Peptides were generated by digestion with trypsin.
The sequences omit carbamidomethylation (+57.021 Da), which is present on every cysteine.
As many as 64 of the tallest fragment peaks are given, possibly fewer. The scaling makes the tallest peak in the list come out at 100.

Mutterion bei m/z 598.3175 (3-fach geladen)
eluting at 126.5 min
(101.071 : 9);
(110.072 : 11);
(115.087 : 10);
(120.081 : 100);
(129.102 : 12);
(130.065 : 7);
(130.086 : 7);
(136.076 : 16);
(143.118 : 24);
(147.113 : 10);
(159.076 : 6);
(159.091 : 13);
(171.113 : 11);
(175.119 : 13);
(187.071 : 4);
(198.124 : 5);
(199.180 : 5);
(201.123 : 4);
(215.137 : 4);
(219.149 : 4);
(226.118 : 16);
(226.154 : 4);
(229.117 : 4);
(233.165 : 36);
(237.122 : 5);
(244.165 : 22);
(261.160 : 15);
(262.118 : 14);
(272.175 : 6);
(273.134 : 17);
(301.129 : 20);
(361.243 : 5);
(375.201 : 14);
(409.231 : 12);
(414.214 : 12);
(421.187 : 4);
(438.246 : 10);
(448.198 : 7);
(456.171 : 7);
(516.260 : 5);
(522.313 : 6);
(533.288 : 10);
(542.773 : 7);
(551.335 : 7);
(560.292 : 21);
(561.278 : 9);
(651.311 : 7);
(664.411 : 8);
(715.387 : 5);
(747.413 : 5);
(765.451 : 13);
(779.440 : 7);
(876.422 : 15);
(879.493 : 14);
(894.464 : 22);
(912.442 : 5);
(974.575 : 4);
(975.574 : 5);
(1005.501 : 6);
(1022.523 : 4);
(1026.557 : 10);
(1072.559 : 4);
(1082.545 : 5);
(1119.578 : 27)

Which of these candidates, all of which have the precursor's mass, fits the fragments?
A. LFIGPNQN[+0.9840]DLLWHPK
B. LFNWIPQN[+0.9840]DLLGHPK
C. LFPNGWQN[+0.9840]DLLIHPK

Candidate B: LFNWIPQN[+0.9840]DLLGHPK. Count the b and y ions that match: 3 for A, 13 for B and 3 for C.

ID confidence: confident, 98%
Peak annotations: immonium F 120.08 | a2 233.17 | y10 1119.58 | internal-LG-CO 143.12 | y8 894.46 | y2 244.17 | y10²⁺ 560.29 | internal-NW 301.13 | internal-NW-CO 273.13 | internal-PQ 226.12 | b2 261.16 | b3 375.20 | internal-FN 262.12 | immonium W 159.09 | y1-H2O 129.10 | internal-NWI 414.21 | immonium H 110.07 | internal-LG 171.11 | a4 533.29 | y1 147.11 | y4 438.25 | immonium Q 101.07 | b4 561.28 | y6 664.41 | y7 779.44 | y5 551.34 | internal-PQN[+0.9840]D 456.17 | y1-NH3 130.09 | internal-FNW 448.20 | y9-NH3 1005.50 | internal-PQ-CO 198.12 | internal-DL 229.12 | internal-DL-CO 201.12 | y2-H2O 226.15 | y9 1022.52